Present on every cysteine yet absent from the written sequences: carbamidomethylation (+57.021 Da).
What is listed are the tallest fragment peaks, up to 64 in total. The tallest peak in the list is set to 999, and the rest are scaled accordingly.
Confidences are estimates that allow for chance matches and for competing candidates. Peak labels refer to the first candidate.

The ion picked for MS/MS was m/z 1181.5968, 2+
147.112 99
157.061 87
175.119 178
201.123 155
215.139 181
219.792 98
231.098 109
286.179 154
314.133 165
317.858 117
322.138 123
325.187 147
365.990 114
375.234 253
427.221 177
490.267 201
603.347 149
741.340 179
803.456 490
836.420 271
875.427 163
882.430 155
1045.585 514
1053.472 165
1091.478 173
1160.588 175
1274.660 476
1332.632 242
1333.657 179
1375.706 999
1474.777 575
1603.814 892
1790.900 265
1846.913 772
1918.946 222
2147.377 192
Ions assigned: 175.119 (y1 +R) | 375.234 (y3 +TV) | 490.267 (y4 +D) | 603.347 (y5 +L) | 803.456 (y7 +SL) | 1045.585 (y9 +EI) | 1274.660 (y11 +ND) | 1375.706 (y12 +T) | 1474.777 (y13 +V) | 1603.814 (y14 +E) | 1846.913 (y16 +GW) | 231.098 (b2 +TE) | 314.133 (b3-H2O) | 427.221 (b4-H2O) | 201.123 (internal VT) | 215.139 (internal TL)
Assignment: TETLAGWEVTNDEISLLDTVR
Match probability: 99%
Elemental formula: C102H164N26O38 | Calculated monoisotopic mass: 2361.1700 Da | Precursor mass error: +3.8 ppm | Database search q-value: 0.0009 | Protein match: NAD-dependent malic enzyme (maeA, Q6MJE4) | Stretches of unproven order: T1-E2, T3-A5, G6-W7, N11-D12, E13-I14, S15-L16, T19-V20

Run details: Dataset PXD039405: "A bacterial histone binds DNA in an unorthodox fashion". The sample: organism: Bdellovibrio bacteriovorus; material: cells; extract: whole cell extract; method: Q Exactive, HCD, 120 min gradient. The digest was prepared with trypsin. The spectra were recorded with HCD fragmentation.